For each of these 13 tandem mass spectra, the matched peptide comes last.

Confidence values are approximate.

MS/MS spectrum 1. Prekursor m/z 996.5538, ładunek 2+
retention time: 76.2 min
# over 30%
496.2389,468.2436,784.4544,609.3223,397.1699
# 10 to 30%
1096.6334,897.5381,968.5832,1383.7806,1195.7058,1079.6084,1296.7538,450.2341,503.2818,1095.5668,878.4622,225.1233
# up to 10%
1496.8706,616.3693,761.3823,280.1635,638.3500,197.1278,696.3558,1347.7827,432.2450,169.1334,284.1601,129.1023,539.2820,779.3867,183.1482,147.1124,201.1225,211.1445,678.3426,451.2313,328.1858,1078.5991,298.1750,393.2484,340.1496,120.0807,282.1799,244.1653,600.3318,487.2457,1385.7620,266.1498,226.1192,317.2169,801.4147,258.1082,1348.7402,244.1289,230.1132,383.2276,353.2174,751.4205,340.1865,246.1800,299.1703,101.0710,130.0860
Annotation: 147.1124 y1 +K, 246.1800 y2 +V, 317.2169 y3 +A, 432.2450 y4 +D, 503.2818 y5 +A, 616.3693 y6 +I, 784.4544 y8 +PA, 897.5381 y9 +L, 968.5832 y10 +A, 1096.6334 y11 +Q, 1195.7058 y12 +V, 1296.7538 y13 +T, 1383.7806 y14 +S, 1496.8706 y15 +L, 225.1233 b2 +[Gln->pyro-Glu]-QL, 340.1496 b3 +D, 397.1699 b4 +G, 496.2389 b5 +V, 609.3223 b6 +L, 696.3558 b7 +S, 1095.5668 b11, 129.1023 y1-H2O, 130.0860 y1-NH3, 1079.6084 y11-NH3, 678.3426 b7-H2O, 779.3867 b8-H2O, 878.4622 b9-H2O, 197.1278 a2, 468.2436 a5, 183.1482 int. LP-CO, 201.1225 int. LS, 211.1445 int. LP, 258.1082 int. ADA, 282.1799 int. ALP, 299.1703 int. VQA, 353.2174 int. ALPA, 539.2820 int. PAIADA, 101.0710 Imm-Q
Top candidate: [Gln->pyro-Glu]-QLDGVLSTVQALPAIADAVK
Assignment confidence: 99%
Elemental formula: C89H150N22O29
Cleavages seen: 17 of 19
Protein match: L-lactate dehydrogenase (lldD, Q9KKW6)
Species: Vibrio cholerae
Order not shown by the fragments: Q1-L2, P13-A14

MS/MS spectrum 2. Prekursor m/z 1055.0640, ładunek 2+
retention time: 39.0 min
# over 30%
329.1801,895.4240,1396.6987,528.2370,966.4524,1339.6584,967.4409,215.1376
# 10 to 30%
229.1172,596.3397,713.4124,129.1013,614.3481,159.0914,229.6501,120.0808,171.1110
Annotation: 528.2370 y5, 1396.6987 y14, 215.1376 b2 +TI, 329.1801 b3 +N, 614.3481 b6 +ITA, 713.4124 b7 +V, 596.3397 b6-H2O, 171.1110 int. AV
Top candidate: TINITAVGGNATLLELGVDTH
Assignment confidence: 90%
Elemental formula: C91H153N25O32
Cleavages seen: 5 of 20
Protein match: Delta 1-pyrroline-5-carboxylate dehydrogenase domain protein (VC_A1072, Q9KKN0)
Species: Vibrio cholerae
Order not shown by the fragments: T1-I2, I4-A6, G8-L16, G17-H21

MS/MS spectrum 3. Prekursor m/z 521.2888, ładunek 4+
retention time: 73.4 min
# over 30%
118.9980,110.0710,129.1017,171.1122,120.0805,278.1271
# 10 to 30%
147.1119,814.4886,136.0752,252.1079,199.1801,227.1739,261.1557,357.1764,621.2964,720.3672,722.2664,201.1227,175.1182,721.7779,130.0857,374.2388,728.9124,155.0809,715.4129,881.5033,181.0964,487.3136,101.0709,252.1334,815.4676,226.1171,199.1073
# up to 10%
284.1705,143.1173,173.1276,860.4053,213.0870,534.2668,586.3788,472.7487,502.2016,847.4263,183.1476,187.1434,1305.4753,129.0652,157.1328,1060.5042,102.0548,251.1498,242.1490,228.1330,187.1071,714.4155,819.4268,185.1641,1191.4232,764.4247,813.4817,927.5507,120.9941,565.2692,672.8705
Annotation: 147.1119 y1 +K, 261.1557 y2 +N, 374.2388 y3 +L, 881.5033 y8, 728.9124 y13++, 764.4247 y14++ +A, 171.1122 b2 +LG, 242.1490 b3 +A, 357.1764 b4 +D, 129.1017 y1-H2O, 130.0857 y1-NH3, 143.1173 a2, 110.0710 Imm-H
Top candidate: LGADPTAPDIHLGHTVILNK
Assignment confidence: 90%
Elemental formula: C93H152N26O28
Cleavages seen: 9 of 19
Protein match: Tyrosine--tRNA ligase 2 (tyrS2, Q9KU92)
Species: Vibrio cholerae
Order not shown by the fragments: L1-G2, P5-T6, P8-L12, G13-I17

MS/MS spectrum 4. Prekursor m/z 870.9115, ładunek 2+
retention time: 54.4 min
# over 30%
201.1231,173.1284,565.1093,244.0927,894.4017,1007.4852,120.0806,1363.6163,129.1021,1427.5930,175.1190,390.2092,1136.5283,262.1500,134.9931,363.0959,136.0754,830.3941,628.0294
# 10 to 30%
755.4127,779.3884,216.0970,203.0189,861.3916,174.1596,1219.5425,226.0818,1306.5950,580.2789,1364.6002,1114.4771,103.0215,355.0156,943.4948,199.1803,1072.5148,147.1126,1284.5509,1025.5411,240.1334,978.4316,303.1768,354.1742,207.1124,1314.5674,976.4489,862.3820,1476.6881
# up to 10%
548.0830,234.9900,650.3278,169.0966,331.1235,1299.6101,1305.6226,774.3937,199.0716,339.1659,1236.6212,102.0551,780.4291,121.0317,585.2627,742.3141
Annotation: 175.1190 y1 +R, 303.1768 y2 +Q, 390.2092 y3 +S, 650.3278 y5 +M[Oxidation]L, 894.4017 y7 +DE, 1007.4852 y8 +L, 1136.5283 y9 +E, 201.1231 b2 +TV, 830.3941 y7-CH4SO, 1306.5950 y11-CH4SO, 1363.6163 y12-CH4SO, 173.1284 a2, 102.0551 Imm-E
Top candidate: TVLGSM[Oxidation]ELDEM[Oxidation]LSQR
Assignment confidence: 99%
Elemental formula: C70H121N19O28S2
Cleavages seen: 8 of 14
Protein match: Protein QmcA (VC_0976, Q9KTC6)
Species: Vibrio cholerae
Order not shown by the fragments: T1-V2, L3-M6, D9-E10, M11-L12

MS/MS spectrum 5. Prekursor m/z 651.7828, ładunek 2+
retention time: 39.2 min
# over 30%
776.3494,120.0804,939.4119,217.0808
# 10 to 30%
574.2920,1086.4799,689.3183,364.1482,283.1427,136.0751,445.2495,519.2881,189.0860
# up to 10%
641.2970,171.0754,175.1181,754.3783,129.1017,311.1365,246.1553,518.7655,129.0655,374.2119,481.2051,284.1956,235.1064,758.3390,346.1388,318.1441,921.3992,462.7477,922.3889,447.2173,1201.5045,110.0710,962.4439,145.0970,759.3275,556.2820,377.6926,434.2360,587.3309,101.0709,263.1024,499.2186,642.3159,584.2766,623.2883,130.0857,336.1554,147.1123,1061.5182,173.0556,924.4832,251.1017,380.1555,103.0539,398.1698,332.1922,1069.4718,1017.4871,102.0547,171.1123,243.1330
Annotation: 175.1181 y1 +R, 246.1553 y2 +A, 374.2119 y3 +Q, 445.2495 y4 +A, 574.2920 y5 +E, 689.3183 y6 +D, 776.3494 y7 +S, 939.4119 y8 +Y, 1086.4799 y9 +F, 1201.5045 y10 +D, 217.0808 b2 +TD, 364.1482 b3 +F, 556.2820 y5-H2O, 758.3390 y7-H2O, 759.3275 y7-NH3, 921.3992 y8-H2O, 922.3889 y8-NH3, 346.1388 b3-H2O, 189.0860 a2, 336.1554 a3, 235.1064 int. DF-CO, 251.1017 int. YS, 263.1024 int. DF, 283.1427 int. FY-CO, 311.1365 int. FY, 380.1555 int. FYS-H2O, 398.1698 int. FYS, 101.0709 Imm-Q, 102.0547 Imm-E, 120.0804 Imm-F, 136.0751 Imm-Y
Top candidate: TDFYSDEAQAR
Assignment confidence: 99%
Elemental formula: C55H79N15O22
Cleavages seen: 10 of 10
Protein match: Cell division protein ZapE (zapE, Q9KUF3)
Species: Vibrio cholerae
Order not shown by the fragments: none

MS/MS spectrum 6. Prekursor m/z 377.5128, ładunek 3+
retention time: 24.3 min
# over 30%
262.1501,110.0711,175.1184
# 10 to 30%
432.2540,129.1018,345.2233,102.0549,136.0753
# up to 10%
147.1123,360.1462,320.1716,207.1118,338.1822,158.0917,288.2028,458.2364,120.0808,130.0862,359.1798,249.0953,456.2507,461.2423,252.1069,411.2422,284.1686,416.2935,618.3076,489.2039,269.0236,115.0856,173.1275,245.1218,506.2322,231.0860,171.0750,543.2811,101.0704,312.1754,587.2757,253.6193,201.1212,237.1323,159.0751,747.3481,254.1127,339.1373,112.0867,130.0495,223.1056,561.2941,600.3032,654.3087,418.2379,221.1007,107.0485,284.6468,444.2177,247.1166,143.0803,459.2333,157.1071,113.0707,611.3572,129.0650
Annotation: 175.1184 y1 +R, 288.2028 y2 +I, 345.2233 y3 +G, 432.2540 y4 +S, 561.2941 y5 +E, 157.1071 y1-H2O, 158.0917 y1-NH3, 543.2811 y5-H2O, 600.3032 y6-H2O, 320.1716 b3-CH4SO, 506.2322 b5-CH4SO, 102.0549 Imm-E, 110.0711 Imm-H, 112.0867 Imm-R-NH3
Top candidate: M[Oxidation]VHEGESGIR
Assignment confidence: 99%
Elemental formula: C45H75N15O17S
Cleavages seen: 5 of 9
Protein match: tRNA-dihydrouridine synthase B (dusB, Q9KV66)
Species: Vibrio cholerae
Order not shown by the fragments: M1-G5

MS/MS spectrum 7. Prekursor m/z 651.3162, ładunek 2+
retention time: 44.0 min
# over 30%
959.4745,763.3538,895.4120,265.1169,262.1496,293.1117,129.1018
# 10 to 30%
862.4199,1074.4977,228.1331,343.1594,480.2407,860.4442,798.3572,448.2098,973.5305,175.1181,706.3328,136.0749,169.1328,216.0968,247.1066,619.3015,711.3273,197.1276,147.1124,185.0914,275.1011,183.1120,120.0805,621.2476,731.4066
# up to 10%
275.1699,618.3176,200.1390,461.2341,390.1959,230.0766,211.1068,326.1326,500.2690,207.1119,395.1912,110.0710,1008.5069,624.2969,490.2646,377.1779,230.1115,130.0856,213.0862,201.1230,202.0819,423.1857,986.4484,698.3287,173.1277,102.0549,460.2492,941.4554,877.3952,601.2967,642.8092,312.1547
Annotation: 175.1181 y1 +R, 262.1496 y2 +S, 377.1779 y3 +D, 490.2646 y4 +I, 619.3015 y5 +E, 706.3328 y6 +S, 763.3538 y7 +G, 862.4199 y8 +V, 959.4745 y9 +P, 480.2407 y9++, 1074.4977 y10 +D, 228.1331 b2 +LN, 343.1594 b3 +D, 601.2967 y5-H2O, 941.4554 y9-H2O, 211.1068 b2-NH3, 326.1326 b3-NH3, 423.1857 b4-NH3, 200.1390 a2, 642.8092 prec-NH3++, 169.1328 int. PV-CO, 185.0914 int. DP-CO, 197.1276 int. PV, 202.0819 int. ND-CO, 213.0862 int. DP, 230.0766 int. ND, 312.1547 int. DPV, 102.0549 Imm-E
Top candidate: LNDPVGSEIDSR
Assignment confidence: 99%
Elemental formula: C53H88N16O22
Cleavages seen: 10 of 11
Protein match: Gamma-glutamyl phosphate reductase (proA, Q9KPT9)
Species: Vibrio cholerae
Order not shown by the fragments: L1-N2

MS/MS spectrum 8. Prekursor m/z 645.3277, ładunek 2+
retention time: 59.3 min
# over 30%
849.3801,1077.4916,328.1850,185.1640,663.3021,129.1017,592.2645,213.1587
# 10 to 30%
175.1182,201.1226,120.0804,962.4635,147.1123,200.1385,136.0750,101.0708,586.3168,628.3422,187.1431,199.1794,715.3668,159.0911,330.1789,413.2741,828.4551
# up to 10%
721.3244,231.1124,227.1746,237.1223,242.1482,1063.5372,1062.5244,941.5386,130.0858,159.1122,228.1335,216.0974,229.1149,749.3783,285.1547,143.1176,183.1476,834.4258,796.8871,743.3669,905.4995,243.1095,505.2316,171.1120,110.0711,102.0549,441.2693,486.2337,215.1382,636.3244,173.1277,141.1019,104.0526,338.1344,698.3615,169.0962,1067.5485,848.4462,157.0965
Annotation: 175.1182 y1 +R, 505.2316 y4 +TND, 592.2645 y5 +S, 663.3021 y6 +A, 849.3801 y7 +W, 962.4635 y8 +I, 1077.4916 y9 +D, 213.1587 b2 +VI, 328.1850 b3 +D, 441.2693 b4 +I, 185.1640 a2, 413.2741 a4, 636.3244 prec-H2O++, 201.1226 int. ID-CO, 216.0974 int. TN, 229.1149 int. ID, 486.2337 int. DIWA, 159.0911 Imm-W
Top candidate: VIDIWASTNDR
Assignment confidence: 99%
Elemental formula: C56H88N16O19
Cleavages seen: 7 of 10
Protein match: DNA-directed RNA polymerase subunit beta' (rpoC, Q9KV29)
Species: Vibrio cholerae
Order not shown by the fragments: V1-I2, T8-D10

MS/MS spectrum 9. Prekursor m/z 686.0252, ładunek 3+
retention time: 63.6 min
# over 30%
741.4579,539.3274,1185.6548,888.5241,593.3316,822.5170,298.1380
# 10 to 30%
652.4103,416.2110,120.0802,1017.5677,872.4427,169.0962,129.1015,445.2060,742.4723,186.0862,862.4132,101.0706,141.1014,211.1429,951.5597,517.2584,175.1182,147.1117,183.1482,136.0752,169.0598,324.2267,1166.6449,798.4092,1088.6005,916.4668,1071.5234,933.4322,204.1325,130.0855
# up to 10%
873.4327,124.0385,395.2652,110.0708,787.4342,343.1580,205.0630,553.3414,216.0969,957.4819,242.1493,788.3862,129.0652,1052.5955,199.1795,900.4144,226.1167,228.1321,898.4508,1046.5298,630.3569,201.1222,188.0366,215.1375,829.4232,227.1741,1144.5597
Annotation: 147.1117 y1 +K, 204.1325 y2 +G, 416.2110 y4 +PD, 517.2584 y5 +T, 872.4427 y9, 829.4232 b7, 957.4819 b8 +Q, 1071.5234 b9 +N, 129.1015 y1-H2O, 130.0855 y1-NH3, 101.0706 Imm-Q
Top candidate: RLTWQGSQNLGGQITPDGK
Assignment confidence: 90%
Elemental formula: C88H142N28O29
Cleavages seen: 8 of 18
Protein match: Tol-Pal system protein TolB (tolB, Q9KR11)
Species: Vibrio cholerae
Order not shown by the fragments: R1-S7, G11-I14, P16-D17

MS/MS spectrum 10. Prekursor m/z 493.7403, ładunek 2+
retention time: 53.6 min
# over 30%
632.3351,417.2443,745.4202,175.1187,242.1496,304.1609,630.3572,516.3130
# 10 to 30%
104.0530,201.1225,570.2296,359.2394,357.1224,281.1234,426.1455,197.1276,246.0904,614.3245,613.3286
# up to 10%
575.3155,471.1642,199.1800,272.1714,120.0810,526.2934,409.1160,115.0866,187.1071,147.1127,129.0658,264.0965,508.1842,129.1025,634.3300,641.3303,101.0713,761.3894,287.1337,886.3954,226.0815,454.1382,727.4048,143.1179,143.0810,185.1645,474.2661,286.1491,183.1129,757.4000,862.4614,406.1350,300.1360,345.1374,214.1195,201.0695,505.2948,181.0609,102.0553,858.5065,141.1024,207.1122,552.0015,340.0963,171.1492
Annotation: 175.1187 y1 +R, 304.1609 y2 +E, 417.2443 y3 +L, 516.3130 y4 +V, 630.3572 y5 +N, 761.3894 y6 +M, 226.0815 b2 +[Gln->pyro-Glu]-QN, 357.1224 b3 +M, 471.1642 b4 +N, 570.2296 b5 +V, 286.1491 y2-H2O, 287.1337 y2-NH3, 613.3286 y5-NH3, 340.0963 b3-NH3, 454.1382 b4-NH3, 214.1195 int. NV, 246.0904 int. NM, 101.0713 Imm-Q, 102.0553 Imm-E, 104.0530 Imm-M
Top candidate: [Gln->pyro-Glu]-QNMNVLER
Assignment confidence: 99%
Elemental formula: C40H67N13O14S
Cleavages seen: 6 of 7
Protein match: PTS system, trehalose-specific IIBC component (VC_0910, Q9KTJ2)
Species: Vibrio cholerae
Order not shown by the fragments: Q1-N2

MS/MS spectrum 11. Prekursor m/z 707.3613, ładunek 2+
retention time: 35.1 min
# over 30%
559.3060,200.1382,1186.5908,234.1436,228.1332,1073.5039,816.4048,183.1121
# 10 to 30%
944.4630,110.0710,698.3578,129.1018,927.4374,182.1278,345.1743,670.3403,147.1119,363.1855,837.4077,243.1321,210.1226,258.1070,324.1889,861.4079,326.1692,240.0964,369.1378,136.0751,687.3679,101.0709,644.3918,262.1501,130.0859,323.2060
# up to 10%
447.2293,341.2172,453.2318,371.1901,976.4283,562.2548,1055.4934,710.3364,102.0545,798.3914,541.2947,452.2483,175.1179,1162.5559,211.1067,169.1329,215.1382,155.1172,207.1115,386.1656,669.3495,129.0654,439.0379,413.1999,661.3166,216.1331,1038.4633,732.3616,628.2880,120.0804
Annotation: 147.1119 y1 +K, 234.1436 y2 +S, 363.1855 y3 +E, 559.3060 y5 +PV, 687.3679 y6 +Q, 816.4048 y7 +E, 944.4630 y8 +Q, 1073.5039 y9 +E, 1186.5908 y10 +L, 228.1332 b2 +QV, 341.2172 b3 +L, 129.1018 y1-H2O, 130.0859 y1-NH3, 216.1331 y2-H2O, 345.1743 y3-H2O, 541.2947 y5-H2O, 669.3495 y6-H2O, 670.3403 y6-NH3, 798.3914 y7-H2O, 927.4374 y8-NH3, 1055.4934 y9-H2O, 210.1226 b2-H2O, 211.1067 b2-NH3, 323.2060 b3-H2O, 324.1889 b3-NH3, 452.2483 b4-H2O, 453.2318 b4-NH3, 710.3364 b6-NH3, 837.4077 b7-H2O, 101.0709 a1, 200.1382 a2, 698.3578 prec-H2O++, 215.1382 int. LE-CO, 240.0964 int. EQ-H2O, 243.1321 int. LE, 258.1070 int. EQ, 326.1692 int. PVE, 371.1901 int. LEQ, 386.1656 int. QEQ, 413.1999 int. PVES, 102.0545 Imm-E
Top candidate: QVLEQEQPVESK
Assignment confidence: 99%
Elemental formula: C60H100N16O23
Cleavages seen: 9 of 11
Protein match: Permease IIC component (VC_1282, Q9KSH4)
Species: Vibrio cholerae
Order not shown by the fragments: Q1-V2, P8-V9

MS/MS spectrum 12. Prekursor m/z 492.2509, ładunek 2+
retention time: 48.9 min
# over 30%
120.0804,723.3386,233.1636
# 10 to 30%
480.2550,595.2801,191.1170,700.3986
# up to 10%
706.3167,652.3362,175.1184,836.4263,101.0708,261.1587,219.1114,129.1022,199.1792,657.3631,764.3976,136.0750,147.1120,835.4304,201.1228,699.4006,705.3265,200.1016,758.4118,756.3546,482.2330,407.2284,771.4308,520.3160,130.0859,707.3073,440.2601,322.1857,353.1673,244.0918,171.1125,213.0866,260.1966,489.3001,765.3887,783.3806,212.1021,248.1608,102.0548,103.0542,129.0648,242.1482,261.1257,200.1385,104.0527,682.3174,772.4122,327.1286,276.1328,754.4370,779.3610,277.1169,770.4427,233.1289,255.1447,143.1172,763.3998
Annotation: 175.1184 y1 +R, 322.1857 y2 +F, 480.2550 y4 +GT, 595.2801 y5 +D, 723.3386 y6 +Q, 836.4263 y7 +L, 261.1587 b2 +FL, 705.3265 y6-H2O, 706.3167 y6-NH3, 353.1673 y6-H2O++, 233.1636 a2, 242.1482 int. LQ, 244.0918 int. QD, 101.0708 Imm-Q, 120.0804 Imm-F
Top candidate: FLQDGTFR
Assignment confidence: 99%
Elemental formula: C45H66N12O13
Cleavages seen: 6 of 7
Protein match: HTH-type transcriptional regulatory protein TyrR (VC_1308, Q9KSE9)
Species: Vibrio cholerae
Order not shown by the fragments: G5-T6

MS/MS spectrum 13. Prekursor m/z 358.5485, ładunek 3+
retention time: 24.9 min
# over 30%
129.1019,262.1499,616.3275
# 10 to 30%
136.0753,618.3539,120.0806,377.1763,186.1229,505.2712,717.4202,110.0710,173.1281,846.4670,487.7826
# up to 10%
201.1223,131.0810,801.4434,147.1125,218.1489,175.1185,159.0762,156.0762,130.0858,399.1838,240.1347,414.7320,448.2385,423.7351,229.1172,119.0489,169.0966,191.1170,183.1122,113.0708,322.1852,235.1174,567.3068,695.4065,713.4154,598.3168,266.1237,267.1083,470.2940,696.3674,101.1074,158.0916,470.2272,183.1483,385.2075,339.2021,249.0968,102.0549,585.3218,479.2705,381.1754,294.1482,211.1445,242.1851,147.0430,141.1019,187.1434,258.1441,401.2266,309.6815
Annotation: 175.1185 y1 +R, 262.1499 y2 +S, 377.1763 y3 +D, 505.2712 y4 +K, 618.3539 y5 +L, 309.6815 y5++, 717.4202 y6 +V, 846.4670 y7 +E, 423.7351 y7++, 487.7826 y8++ +K, 158.0916 y1-NH3, 414.7320 y7-H2O++, 479.2705 y8-NH3++, 211.1445 b2-NH3, 339.2021 b3-H2O, 470.2940 int. KEVL, 101.1074 Imm-K, 102.0549 Imm-E
Top candidate: VKEVLKDSR
Assignment confidence: 99%
Elemental formula: C46H84N14O15
Cleavages seen: 8 of 8
Protein match: HTH-type transcriptional regulator HexR (VC_1148, Q9KSV8)
Species: Vibrio cholerae
Order not shown by the fragments: none

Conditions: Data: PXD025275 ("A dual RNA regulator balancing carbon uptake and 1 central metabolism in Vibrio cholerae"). The sample originates from Vibrio cholerae O1 biovar El Tor str. N16961. Anti-FLAG co-immunoprecipitation from mid-log LB cultures; SP3 cleanup, reduction, alkylation, trypsin digestion; nanoLC on Acclaim PepMap C18 (50 cm) coupled to Q Exactive Plus; Proteome Discoverer SequestHT search. The sample: material: cell lysate immunoprecipitate; genotype: wild type with SPA-tagged vcdP over-expression plasmid; treatment: anti-FLAG pull-down; medium: LB; time: mid-log phase. The digestion used trypsin. The fragmentation method was HCD, and the measurements were made on Q Exactive Plus.